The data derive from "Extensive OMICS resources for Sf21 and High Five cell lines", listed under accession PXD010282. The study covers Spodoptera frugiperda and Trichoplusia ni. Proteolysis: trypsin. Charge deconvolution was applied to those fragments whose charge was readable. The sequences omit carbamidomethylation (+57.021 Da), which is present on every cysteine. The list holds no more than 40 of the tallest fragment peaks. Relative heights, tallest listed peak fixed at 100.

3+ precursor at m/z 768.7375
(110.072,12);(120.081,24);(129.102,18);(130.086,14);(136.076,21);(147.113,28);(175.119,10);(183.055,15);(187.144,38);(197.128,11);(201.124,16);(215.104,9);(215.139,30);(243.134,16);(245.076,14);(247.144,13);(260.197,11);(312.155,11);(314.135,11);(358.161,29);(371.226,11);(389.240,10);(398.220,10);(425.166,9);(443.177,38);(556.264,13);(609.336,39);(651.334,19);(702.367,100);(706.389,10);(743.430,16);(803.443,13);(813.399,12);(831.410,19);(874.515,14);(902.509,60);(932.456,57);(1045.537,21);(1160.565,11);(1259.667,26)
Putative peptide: TLLGHSPPVLEDLTEPTDEIK 0.99
Mods: none; Formula: C102H166N24O36; Calculated monoisotopic mass: 2303.1897 Da; Bonds covered: 13 of 20; Protein match: Histone deacetylase 6 isoform X1 (LOC118273545, A0A9R0EZ38); Location: 403-423; Protein's organism: Spodoptera frugiperda; Order taken from the database: T1-L2, L3-S6, L10-E11, P16-D18
Ion assignments: H immonium (110.072); y1-H2O (129.102); y1-NH3 (130.086); y1 (147.113); a2 (187.144); b2-H2O (197.128); b2 (215.139); internal LE (243.134); internal ED (245.076); y2 (260.197); internal PTD (314.135); internal LED (358.161); y3-H2O (371.226); y3 (389.240); internal EPTD (443.177); internal PTDEI (556.264); b6 (609.336); internal PPVLED (651.334); y6 (702.367); b7 (706.389); b8 (803.443); y7-H2O (813.399); y7 (831.410); a9 (874.515); b9 (902.509); y8 (932.456); y9 (1045.537); y10 (1160.565); b12 (1259.667)